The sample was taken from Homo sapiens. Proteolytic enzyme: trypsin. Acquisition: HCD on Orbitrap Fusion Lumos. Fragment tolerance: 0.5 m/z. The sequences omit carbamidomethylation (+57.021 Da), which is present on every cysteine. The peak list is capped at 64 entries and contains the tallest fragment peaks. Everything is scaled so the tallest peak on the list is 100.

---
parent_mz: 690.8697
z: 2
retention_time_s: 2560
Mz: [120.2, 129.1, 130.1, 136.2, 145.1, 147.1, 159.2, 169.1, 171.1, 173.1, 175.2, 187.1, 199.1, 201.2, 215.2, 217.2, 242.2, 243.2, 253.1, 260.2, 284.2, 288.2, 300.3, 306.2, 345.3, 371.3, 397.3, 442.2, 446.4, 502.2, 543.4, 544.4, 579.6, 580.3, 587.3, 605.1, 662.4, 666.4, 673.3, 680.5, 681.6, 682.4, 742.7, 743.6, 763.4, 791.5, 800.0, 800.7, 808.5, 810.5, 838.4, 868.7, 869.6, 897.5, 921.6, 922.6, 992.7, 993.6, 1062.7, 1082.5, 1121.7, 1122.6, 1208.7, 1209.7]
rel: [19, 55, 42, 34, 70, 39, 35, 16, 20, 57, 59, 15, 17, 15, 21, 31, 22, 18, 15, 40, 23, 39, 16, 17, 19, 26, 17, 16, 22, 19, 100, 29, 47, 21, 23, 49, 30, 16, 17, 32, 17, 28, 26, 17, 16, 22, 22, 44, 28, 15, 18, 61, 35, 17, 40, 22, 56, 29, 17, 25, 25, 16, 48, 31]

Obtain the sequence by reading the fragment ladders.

The precursor m/z of 690.8697 at charge 2+ translates to a neutral mass of 1379.725 Da.

y ions in order from the C-terminus, measured from water plus a proton (19.018):
y1 147.1: +128.1 = K/Q
y2 260.2: +113.1 = L/I
y3 446.4: +186.2 = W
y4 543.4: +97.0 = P
y5 680.5: +137.1 = H
y6 808.5: +128.0 = K/Q
y7 921.6: +113.1 = L/I
y8 992.7: +71.1 = A
y9 1121.7: +129.0 = E
y10 1208.7: +87.0 = S
Last y ion to MH+: 172.0 = a gap that fits A + T, or D + G (order open)

b series, read from the N-terminus, beginning at a proton (1.007):
b2 173.1: +172.1 = a gap that fits A + T, or D + G (order open)
b? 838.4: +665.3 = residues left unassigned

Reading, N- to C-terminus: (172.1 Da)SEAL(K/Q)HPWL(K/Q) (unresolved stretches are given as masses). Mass does not tell L from I, so L stands for either.

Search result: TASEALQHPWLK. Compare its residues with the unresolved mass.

The gap of 172.1 is TA, calculated 172.085.
Its calculated mass is 1379.720 Da, and the precursor gives 1379.725.

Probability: 99%
Peak annotations: 147.1 (y1), 260.2 (y2), 446.4 (y3), 543.4 (y4), 680.5 (y5), 808.5 (y6), 921.6 (y7), 992.7 (y8), 1121.7 (y9), 1208.7 (y10), 605.1 (y10++), 173.1 (b2), 838.4 (b8), 129.1 (y1-H2O), 662.4 (y5-H2O), 242.2 (b3-H2O), 371.3 (b4-H2O), 442.2 (b5-H2O), 145.1 (a2), 810.5 (a8), 159.2 (W immonium), 544.4 (y4 iso1), 681.6 (y5 iso1), 922.6 (y7 iso1), 993.6 (y8 iso1), 1122.6 (y9 iso1), 1209.7 (y10 iso1)